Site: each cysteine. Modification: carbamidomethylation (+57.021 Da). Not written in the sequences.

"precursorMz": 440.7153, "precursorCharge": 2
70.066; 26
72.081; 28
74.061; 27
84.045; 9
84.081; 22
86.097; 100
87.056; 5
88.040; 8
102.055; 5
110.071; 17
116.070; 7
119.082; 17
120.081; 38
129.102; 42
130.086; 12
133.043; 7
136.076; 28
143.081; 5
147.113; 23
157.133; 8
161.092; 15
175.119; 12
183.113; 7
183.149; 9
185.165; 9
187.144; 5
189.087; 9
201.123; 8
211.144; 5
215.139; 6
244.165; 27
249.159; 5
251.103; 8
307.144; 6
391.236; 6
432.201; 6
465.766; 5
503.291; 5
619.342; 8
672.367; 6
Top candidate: TCDIFPK, 99%
Mods: only the fixed ones | Elemental formula: C39H61N9O12S | Theoretical neutral mass: 879.4160 Da | Share of listed intensity explained: 59% | Bond coverage: 4 of 6 | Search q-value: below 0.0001 | Measured neutral mass: 879.416 Da
Explained peaks: {"70.066": "immonium P", "74.061": "a_1", "84.081": "immonium K-NH3", "86.097": "immonium L/I", "88.040": "immonium D", "120.081": "immonium F", "129.102": "y_1-H2O", "130.086": "y_1-NH3", "133.043": "immonium C(cam)", "147.113": "y_1", "244.165": "y_2", "391.236": "y_3", "432.201": "precursor-NH3++", "619.342": "y_5"}

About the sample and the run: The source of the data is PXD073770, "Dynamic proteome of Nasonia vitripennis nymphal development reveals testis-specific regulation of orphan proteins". The sample was taken from Nasonia vitripennis. The digest was prepared with trypsin. The data come from Q Exactive HF.